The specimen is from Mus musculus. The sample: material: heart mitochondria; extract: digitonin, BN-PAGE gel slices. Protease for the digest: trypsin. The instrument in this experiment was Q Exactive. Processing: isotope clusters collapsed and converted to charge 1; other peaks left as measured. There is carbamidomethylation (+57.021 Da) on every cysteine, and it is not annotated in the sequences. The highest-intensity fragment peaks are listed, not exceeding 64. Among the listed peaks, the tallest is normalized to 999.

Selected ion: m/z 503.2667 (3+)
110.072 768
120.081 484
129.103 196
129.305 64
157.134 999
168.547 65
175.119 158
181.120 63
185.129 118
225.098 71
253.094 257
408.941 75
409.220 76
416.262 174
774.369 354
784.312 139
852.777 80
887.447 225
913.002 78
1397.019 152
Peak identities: imm H 110.072; a2+ 157.134; y1+ 175.119; b2+ 185.129; int. DH-CO 225.098; int. DH 253.094; y3+ 416.262; y6+ 774.369; y7+ 887.447
Leading candidate: ALAIDHLNEDQLR - probable
Mods: none
Formula: C64H106N20O22
Intensity explained: 68%
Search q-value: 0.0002
Protein: Troponin T, cardiac muscle (Tnnt2, P50752)
Order taken from the database: A1-L2, A3-H6, N8-D10, Q11-L12